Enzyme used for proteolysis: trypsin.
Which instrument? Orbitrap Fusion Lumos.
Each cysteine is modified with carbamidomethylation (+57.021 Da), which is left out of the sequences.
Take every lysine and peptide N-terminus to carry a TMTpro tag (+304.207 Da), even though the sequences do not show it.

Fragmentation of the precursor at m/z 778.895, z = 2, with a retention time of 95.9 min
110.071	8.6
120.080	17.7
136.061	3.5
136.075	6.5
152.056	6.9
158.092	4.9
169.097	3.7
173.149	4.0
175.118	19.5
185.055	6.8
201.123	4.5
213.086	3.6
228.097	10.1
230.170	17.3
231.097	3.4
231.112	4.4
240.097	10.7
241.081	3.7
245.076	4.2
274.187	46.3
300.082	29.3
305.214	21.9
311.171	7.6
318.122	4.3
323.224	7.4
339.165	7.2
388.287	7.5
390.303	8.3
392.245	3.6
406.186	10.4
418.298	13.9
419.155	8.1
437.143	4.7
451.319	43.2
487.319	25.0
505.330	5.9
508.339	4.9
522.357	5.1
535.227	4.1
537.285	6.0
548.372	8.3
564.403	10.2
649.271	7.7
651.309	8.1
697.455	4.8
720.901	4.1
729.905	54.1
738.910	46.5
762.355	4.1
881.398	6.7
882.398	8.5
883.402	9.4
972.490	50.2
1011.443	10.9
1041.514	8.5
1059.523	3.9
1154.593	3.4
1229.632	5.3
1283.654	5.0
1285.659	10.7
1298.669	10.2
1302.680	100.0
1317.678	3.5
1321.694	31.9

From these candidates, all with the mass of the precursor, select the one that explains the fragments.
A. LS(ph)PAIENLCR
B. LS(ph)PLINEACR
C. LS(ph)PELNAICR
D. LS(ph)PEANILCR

(B)
Compare the matched b and y ions: 3 for A, 7 for B, 3 for C and 3 for D.

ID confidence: 99%
Explained peaks:
y1	175.118
y3	406.186
y4	535.227
y5	649.271
y6	762.355
y8	972.490
b1	418.298
y1-NH3	158.092
y2-NH3	318.122
y9-H3PO4	1041.514
b2-H3PO4	487.319
b4-H3PO4	697.455
a1	390.303
p-H3PO4++	729.905
whole tag	305.214